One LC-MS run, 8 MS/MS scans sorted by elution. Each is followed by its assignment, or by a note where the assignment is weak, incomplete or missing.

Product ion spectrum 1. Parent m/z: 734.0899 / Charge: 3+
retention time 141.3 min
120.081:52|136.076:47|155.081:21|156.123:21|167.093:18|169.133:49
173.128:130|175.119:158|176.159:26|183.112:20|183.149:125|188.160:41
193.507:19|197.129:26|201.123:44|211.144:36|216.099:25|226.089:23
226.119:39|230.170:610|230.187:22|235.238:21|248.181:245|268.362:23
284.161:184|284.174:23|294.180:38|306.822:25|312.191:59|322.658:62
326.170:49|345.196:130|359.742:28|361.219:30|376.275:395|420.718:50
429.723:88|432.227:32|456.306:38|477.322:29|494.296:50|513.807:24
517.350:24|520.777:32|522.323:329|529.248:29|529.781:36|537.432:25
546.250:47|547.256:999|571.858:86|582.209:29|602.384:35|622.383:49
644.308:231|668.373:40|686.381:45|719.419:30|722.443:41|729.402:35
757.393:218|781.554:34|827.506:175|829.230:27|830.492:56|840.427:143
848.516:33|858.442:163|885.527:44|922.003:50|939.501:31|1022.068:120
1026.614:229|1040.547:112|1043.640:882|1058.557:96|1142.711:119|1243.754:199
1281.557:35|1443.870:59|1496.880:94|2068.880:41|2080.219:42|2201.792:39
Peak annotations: y1 (376.275), y4^2+ (359.742), y7 (1043.640), y7^2+ (522.323), y8 (1142.711), y8^2+ (571.858), y9 (1243.754), y9^2+ (622.383), y11 (1443.870), y11^2+ (722.443), y13^2+ (827.506), b1 (345.196), b2 (432.227), b3 (547.256), b4 (644.308), b5 (757.393), b6 (858.442), b8 (1058.557), y3-NH3 (602.384), y5-NH3 (830.492), y7-NH3 (1026.614), y7-NH3^2+ (513.807), b3-H2O (529.248), b6-H2O (840.427), b7-H2O (939.501), b8-H2O (1040.547), a5 (729.402), int. VP-CO (169.133), int. TV-CO (173.128), int. TV-H2O (183.112), int. PI-CO (183.149), int. VP (197.129), int. TV (201.123), int. PI (211.144), int. PIT-H2O (294.180), int. PIT (312.191), int. DPI (326.170), int. PVEVSR (668.373), intact tag (230.170)
Assignment: (tmt)-DSDPITVTVPVEVSRK(tmt)
Confidence: very strong

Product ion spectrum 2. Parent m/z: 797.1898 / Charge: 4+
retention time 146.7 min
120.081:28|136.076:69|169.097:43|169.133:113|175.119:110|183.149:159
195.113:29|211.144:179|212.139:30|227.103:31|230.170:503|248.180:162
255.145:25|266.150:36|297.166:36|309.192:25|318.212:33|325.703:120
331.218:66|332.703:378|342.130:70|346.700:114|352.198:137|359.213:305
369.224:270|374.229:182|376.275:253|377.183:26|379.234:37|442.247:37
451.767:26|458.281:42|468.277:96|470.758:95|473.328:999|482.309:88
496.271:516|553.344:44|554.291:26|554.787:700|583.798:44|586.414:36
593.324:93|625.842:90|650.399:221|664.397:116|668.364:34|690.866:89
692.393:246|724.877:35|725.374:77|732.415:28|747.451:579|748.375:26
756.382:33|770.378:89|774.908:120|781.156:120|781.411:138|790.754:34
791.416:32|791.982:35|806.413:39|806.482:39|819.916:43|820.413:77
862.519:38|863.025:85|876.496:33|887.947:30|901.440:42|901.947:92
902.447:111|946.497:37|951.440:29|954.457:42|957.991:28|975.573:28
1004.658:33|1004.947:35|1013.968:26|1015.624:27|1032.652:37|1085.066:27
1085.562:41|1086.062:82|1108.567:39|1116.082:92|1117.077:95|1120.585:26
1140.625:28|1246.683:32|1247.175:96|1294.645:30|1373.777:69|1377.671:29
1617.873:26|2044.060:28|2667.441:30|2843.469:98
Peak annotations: y1 (175.119), y3 (369.224), y4 (482.309), y5 (553.344), y6 (650.399), y6^2+ (325.703), y7 (747.451), y7^2+ (374.229), y8 (876.496), y16^2+ (901.947), y19^2+ (1085.066), y22^2+ (1246.683), b1 (359.213), b2 (496.271), b3 (593.324), b3^2+ (297.166), b4 (692.393), b4^2+ (346.700), b6^2+ (451.767), b13^2+ (862.519), b15^2+ (975.573), y2-NH3 (255.145), y3-NH3 (352.198), a1 (331.218), a2 (468.277), a4 (664.397), int. PPA (266.150), int. PED (342.130), int. PPAL (379.234), intact tag (230.170), b13^2+ iso1 (863.025), y16^2+ iso1 (902.447), y19^2+ iso1 (1085.562), y19^2+ iso2 (1086.062), y22^2+ iso1 (1247.175)
Assignment: (tmt)-EHPVPLLPIRQTLPEDNEEPPALPPR selected as M+2
Confidence: strong

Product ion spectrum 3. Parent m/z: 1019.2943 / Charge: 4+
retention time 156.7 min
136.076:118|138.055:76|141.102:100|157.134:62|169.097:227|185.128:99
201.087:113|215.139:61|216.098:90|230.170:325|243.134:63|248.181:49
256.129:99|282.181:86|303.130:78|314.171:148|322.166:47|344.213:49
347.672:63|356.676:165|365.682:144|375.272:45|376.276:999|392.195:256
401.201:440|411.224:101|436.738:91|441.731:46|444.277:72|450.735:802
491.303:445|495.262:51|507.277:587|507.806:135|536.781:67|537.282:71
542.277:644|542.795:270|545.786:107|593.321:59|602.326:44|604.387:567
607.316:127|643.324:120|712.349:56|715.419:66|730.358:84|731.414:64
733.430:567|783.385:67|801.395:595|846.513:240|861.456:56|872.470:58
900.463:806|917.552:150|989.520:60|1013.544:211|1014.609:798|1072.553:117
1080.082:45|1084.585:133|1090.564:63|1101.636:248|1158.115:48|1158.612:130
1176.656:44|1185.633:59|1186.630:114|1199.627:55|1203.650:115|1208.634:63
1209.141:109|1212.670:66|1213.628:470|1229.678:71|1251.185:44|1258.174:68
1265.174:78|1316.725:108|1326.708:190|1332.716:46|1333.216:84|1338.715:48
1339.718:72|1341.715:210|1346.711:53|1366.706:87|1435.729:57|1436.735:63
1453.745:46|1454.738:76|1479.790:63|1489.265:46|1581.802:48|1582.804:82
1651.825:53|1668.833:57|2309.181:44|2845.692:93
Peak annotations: y1 (376.276), y2 (491.303), y3 (604.387), y4 (733.430), y5 (846.513), y6 (917.552), y7 (1014.609), y7^2+ (507.806), y8 (1101.636), y10 (1316.725), y11 (1479.790), y23^2+ (1341.715), b1 (344.213), y4-H2O (715.419), y9-NH3 (1212.670), y23-H2O^2+ (1332.716), y23-NH3^2+ (1333.216), b3-CH4SO (542.277), b4-CH4SO (643.324), b5-CH4SO (730.358), b6-CH4SO (801.395), b7-CH4SO (900.463), b8-CH4SO (1013.544), b9-CH4SO (1084.585), b10-CH4SO (1213.628), b11-CH4SO (1326.708), int. SPA (256.129), int. IPA (282.181), int. SQS (303.130), int. LAE (314.171), int. AEIP (411.224), int. PGREP (537.282), imm Y (136.076), intact tag (230.170)
Assignment: (tmt)-NM(ox)DTSAVLAEIPAGPGREPVQTLYSQSPALELDK(tmt) selected as M+2
Confidence: moderate
Other possibilities: (tmt)-NMDTSAVLAEIPAGP(ox)GREPVQTLYSQSPALELDK(tmt) selected as M+2 (very weak)

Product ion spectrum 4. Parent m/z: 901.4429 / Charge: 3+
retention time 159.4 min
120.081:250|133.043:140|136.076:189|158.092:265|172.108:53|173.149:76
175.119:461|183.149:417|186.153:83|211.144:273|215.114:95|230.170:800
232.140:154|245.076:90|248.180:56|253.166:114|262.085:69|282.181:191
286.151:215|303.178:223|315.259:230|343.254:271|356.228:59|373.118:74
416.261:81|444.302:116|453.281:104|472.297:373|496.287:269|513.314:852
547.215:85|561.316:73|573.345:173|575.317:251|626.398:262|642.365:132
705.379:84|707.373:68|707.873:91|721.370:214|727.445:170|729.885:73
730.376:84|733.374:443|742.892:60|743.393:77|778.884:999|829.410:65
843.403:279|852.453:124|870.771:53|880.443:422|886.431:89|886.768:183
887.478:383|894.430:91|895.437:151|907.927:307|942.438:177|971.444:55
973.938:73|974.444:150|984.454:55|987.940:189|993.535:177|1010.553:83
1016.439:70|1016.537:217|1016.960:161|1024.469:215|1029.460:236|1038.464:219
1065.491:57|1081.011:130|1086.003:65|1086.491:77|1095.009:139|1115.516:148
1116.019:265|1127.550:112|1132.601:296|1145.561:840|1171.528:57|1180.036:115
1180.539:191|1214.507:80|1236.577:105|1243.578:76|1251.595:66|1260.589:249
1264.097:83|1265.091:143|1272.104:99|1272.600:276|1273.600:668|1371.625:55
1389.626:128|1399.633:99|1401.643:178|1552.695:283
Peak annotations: y1 (175.119), y2 (232.140), y3 (303.178), y4 (416.261), y5 (513.314), y6 (626.398), y7 (727.445), y8 (887.478), y10 (1145.561), y11 (1260.589), y12 (1389.626), y13 (1552.695), y18^2+ (1115.516), y19^2+ (1180.036), b1 (343.254), b2 (472.297), b3 (573.345), b4 (733.374), b5 (880.443), b6 (993.535), b7^2+ (575.317), b9^2+ (721.370), b10^2+ (778.884), b11^2+ (843.403), b12^2+ (907.927), b13^2+ (987.940), b14^2+ (1038.464), b15^2+ (1095.009), b19^2+ (1264.097), y1-NH3 (158.092), y2-NH3 (215.114), y3-NH3 (286.151), y5-NH3 (496.287), y10-H2O (1127.550), y12-H2O (1371.625), y19-NH3^2+ (1171.528), b7-NH3 (1132.601), b14-H2O^2+ (1029.460), b15-H2O^2+ (1086.003), b15-NH3^2+ (1086.491), a1 (315.259), a2 (444.302), a4 (705.379), a5 (852.453), parent-NH3^3+ (895.437), int. LP-CO (183.149), int. LP (211.144), int. ED (245.076), int. TC(cam) (262.085), int. PIA (282.181), imm F (120.081), imm C(cam) (133.043), imm Y (136.076), intact tag (230.170), y18^2+ iso1 (1116.019), y19^2+ iso1 (1180.539)
Assignment: (tmt)-LETC(cam)FLRYEDEEC(cam)TLPIAGR selected as M+1
Confidence: very strong

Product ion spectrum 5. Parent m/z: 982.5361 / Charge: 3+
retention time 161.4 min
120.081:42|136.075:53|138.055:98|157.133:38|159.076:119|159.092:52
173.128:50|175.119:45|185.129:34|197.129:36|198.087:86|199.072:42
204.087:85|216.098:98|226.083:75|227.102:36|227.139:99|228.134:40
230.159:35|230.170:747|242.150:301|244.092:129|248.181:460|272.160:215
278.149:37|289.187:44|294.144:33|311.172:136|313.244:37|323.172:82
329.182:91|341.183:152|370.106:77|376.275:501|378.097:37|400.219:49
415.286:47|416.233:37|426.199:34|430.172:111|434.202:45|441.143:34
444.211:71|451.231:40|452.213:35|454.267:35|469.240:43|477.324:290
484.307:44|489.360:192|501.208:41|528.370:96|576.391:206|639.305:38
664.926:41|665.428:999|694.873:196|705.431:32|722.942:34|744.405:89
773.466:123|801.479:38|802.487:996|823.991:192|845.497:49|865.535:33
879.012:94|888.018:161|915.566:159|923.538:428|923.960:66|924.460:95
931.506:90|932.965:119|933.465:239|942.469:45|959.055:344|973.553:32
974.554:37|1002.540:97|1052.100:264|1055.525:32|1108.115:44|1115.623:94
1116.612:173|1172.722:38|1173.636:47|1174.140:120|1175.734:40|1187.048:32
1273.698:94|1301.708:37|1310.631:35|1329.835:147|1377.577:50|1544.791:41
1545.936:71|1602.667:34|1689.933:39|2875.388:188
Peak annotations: y1 (376.275), y2 (477.324), y3 (576.391), y4 (705.431), y5 (802.487), y6 (915.566), y8^2+ (665.428), y9^2+ (722.942), y10 (1545.936), y10^2+ (773.466), y11^2+ (823.991), y12^2+ (888.018), y13^2+ (923.538), y14^2+ (959.055), y15^2+ (1052.100), y16^2+ (1116.612), y17^2+ (1173.636), y19^2+ (1273.698), b2 (159.076), b3 (272.160), b4 (400.219), y2-H2O^2+ (230.159), y12-H2O^2+ (879.012), b5-H2O (469.240), int. AL-CO (157.133), int. AL (185.129), int. QS-H2O (198.087), int. QS (216.098), int. NE-H2O (226.083), int. PE (227.102), int. IN (228.134), int. LQ (242.150), int. NE (244.092), int. LQS-H2O (311.172), int. LQS (329.182), int. GK(tmt) (415.286), int. NEW (430.172), int. SINE (444.211), int. NEWA (501.208), int. GK(tmt)L (528.370), imm W (159.092), intact tag (230.170), y17^2+ iso1 (1174.140)
Assignment: SALQSINEWAAQTTDGK(tmt)LPEVTK(tmt)
Confidence: very strong

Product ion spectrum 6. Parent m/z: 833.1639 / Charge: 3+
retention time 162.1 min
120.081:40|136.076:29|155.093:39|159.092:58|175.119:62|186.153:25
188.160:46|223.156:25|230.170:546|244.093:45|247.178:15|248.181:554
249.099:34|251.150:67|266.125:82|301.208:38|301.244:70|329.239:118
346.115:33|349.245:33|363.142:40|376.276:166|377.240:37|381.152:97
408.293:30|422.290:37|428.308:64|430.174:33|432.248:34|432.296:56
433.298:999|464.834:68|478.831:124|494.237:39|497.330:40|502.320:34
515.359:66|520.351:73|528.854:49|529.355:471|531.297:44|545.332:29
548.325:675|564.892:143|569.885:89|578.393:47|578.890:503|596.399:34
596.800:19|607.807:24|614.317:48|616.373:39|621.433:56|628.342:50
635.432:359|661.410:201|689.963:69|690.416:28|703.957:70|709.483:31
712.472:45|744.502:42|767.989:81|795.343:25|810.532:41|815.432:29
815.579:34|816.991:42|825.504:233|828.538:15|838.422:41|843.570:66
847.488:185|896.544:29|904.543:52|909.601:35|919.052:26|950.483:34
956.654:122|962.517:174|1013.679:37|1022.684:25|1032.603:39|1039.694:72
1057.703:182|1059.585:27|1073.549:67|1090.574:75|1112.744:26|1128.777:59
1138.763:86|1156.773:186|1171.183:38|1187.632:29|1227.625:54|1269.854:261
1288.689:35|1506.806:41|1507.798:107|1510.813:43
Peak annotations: y1 (376.276), y2 (433.298), y5^2+ (408.293), y10^2+ (703.957), y11^2+ (767.989), b1 (377.240), b7 (962.517), b8 (1090.574), b16^2+ (1032.603), y3-NH3 (529.355), b8-NH3 (1073.549), b12-H2O (1507.798), a1 (349.245), imm F (120.081), intact tag (230.170)
Assignment: (tmt)-FADQTAVQLPPQRRLIGK(tmt) selected as M+1
Confidence: weak

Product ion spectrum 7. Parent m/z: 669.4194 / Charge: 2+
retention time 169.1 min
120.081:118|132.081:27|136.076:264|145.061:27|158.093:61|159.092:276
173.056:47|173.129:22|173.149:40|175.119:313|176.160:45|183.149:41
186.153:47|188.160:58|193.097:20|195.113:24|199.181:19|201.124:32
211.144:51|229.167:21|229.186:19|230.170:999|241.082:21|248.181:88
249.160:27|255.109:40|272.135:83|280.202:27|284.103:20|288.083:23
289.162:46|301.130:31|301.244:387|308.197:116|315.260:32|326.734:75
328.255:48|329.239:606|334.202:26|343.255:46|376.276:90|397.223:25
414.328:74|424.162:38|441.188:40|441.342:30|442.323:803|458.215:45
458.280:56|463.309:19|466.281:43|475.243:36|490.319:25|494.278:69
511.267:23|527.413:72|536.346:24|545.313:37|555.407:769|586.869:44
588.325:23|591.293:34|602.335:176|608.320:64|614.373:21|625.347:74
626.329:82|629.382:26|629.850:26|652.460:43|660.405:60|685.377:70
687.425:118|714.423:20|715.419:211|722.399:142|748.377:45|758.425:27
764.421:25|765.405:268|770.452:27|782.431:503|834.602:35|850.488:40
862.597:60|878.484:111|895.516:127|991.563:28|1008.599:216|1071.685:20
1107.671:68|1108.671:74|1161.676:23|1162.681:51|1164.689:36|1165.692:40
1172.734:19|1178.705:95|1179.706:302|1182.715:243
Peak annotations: y1 (175.119), y2 (289.162), y3 (475.243), y4 (588.325), y5 (685.377), y6 (782.431), y7 (895.516), y8 (1008.599), b1 (329.239), b2 (442.323), b3 (555.407), b4 (652.460), b6 (862.597), y1-NH3 (158.093), y2-NH3 (272.135), y3-NH3 (458.215), y6-NH3 (765.405), y7-NH3 (878.484), a1 (301.244), a2 (414.328), a3 (527.413), a6 (834.602), parent-NH3^2+ (660.405), int. LP-CO (183.149), int. PP (195.113), int. LP (211.144), int. WN (301.130), int. LPP (308.197), int. PLW (397.223), int. PPLW (494.278), int. PLWN (511.267), int. PPLWN (608.320), imm W (159.092), intact tag (230.170)
Assignment: (tmt)-VLLPPLWNR selected as M+1
Confidence: very strong

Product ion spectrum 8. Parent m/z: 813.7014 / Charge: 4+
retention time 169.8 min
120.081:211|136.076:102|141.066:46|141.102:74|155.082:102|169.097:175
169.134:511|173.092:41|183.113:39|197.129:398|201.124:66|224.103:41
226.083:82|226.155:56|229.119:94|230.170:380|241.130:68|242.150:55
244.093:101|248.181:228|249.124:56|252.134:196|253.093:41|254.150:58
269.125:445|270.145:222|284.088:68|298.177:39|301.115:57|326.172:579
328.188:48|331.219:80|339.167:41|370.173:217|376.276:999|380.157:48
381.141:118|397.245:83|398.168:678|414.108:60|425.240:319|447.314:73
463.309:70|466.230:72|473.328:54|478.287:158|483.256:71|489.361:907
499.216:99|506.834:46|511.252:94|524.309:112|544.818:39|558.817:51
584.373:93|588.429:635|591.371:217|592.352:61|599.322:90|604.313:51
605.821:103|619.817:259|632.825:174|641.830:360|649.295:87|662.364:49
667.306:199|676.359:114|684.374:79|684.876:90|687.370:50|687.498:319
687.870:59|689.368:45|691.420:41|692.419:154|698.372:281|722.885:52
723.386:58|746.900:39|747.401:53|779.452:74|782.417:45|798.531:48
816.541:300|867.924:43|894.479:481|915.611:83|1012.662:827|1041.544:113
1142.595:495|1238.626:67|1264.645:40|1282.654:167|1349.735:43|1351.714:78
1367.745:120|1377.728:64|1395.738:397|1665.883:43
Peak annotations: y1 (376.276), y2 (489.361), y3 (588.429), y4 (687.498), y5 (816.541), y6 (915.611), y7 (1012.662), y7^2+ (506.834), b1 (331.219), b2 (478.287), b3 (591.371), b4 (692.419), b5 (779.452), b6 (894.479), b7 (1041.544), y5-H2O (798.531), int. PAT-H2O (252.134), int. PAT (270.145), int. GNE (301.115), int. PVE (326.172), int. VEV (328.188), int. PVEV (425.240), int. PVEVV (524.309), imm F (120.081), intact tag (230.170)
Assignment: (tmt)-TFITSDFMTGIPATP(ox)GNEIPVEVVLK(tmt) selected as M+1
Confidence: moderate
Other possibilities: (tmt)-TFITSDFM(ox)TGIPATPGNEIPVEVVLK(tmt) selected as M+1 (very weak)

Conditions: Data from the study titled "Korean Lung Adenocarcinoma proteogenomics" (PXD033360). The origin of the sample is Homo sapiens. Proteolysis was carried out with trypsin. The instrument in this experiment was Q Exactive; ions were fragmented by HCD.